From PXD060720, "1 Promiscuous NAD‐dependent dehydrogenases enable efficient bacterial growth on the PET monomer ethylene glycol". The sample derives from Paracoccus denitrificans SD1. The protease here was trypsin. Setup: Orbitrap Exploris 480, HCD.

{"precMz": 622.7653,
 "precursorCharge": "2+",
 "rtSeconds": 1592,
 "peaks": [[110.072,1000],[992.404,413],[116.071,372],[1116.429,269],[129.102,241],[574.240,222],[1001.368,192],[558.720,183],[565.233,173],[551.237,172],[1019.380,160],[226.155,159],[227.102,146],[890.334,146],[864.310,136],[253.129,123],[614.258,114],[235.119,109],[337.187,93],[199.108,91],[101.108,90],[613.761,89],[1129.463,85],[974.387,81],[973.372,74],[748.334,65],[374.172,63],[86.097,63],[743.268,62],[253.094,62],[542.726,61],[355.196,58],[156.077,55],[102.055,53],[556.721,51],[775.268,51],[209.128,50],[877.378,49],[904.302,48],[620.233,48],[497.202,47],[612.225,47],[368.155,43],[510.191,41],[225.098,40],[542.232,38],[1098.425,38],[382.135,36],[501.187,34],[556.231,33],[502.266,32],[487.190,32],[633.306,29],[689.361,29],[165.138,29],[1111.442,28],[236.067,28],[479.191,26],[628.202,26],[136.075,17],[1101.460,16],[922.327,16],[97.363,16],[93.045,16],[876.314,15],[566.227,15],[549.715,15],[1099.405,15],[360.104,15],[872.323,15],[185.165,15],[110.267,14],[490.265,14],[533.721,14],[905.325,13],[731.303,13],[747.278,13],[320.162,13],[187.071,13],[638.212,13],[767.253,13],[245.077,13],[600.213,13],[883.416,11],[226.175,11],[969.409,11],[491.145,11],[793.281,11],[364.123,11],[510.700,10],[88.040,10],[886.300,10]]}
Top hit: KPEFMDEDHP
ID confidence: 0.99
Intensity explained: 76% | Cleavages seen: 9 of 9 | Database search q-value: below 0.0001 | Source protein: Glycine oxidase (Pden_0041, A1AY14) | Organism: Paracoccus denitrificans | Observed mass: 1243.516 Da | Order not fixed by the main ion series: none
Fragment ions:
* 116.071 = y1
* 253.129 = y2
* 368.155 = y3
* 497.202 = y4
* 612.225 = y5
* 743.268 = y6
* 890.334 = y7
* 1019.380 = y8
* 510.191 = y8^2
* 1116.429 = y9
* 558.720 = y9^2
* 226.155 = b2
* 355.196 = b3
* 502.266 = b4
* 633.306 = b5
* 748.334 = b6
* 877.378 = b7
* 992.404 = b8
* 1129.463 = b9
* 565.233 = b9^2
* 235.119 = y2-H2O
* 479.191 = y4-H2O
* 872.323 = y7-H2O
* 1001.368 = y8-H2O
* 501.187 = y8-H2O^2
* 1098.425 = y9-H2O
* 549.715 = y9-H2O^2
* 209.128 = b2-NH3
* 337.187 = b3-H2O
* 731.303 = b6-NH3
* 974.387 = b8-H2O
* 1111.442 = b9-H2O
* 556.231 = b9-H2O^2
* 556.721 = b9-NH3^2
* 101.108 = a1
* 1101.460 = a9
* 613.761 = p-H2O^2
* 614.258 = p-NH3^2
* 199.108 = int. PE-CO
* 225.098 = int. DH-CO
* 227.102 = int. PE
* 245.077 = int. DE
* 253.094 = int. DH
* 360.104 = int. DED
* 364.123 = int. EDH-H2O
* 374.172 = int. PEF
* 382.135 = int. EDH
* 491.145 = int. MDED
* 88.040 = imm(D)
* 102.055 = imm(E)
* 110.072 = imm(H)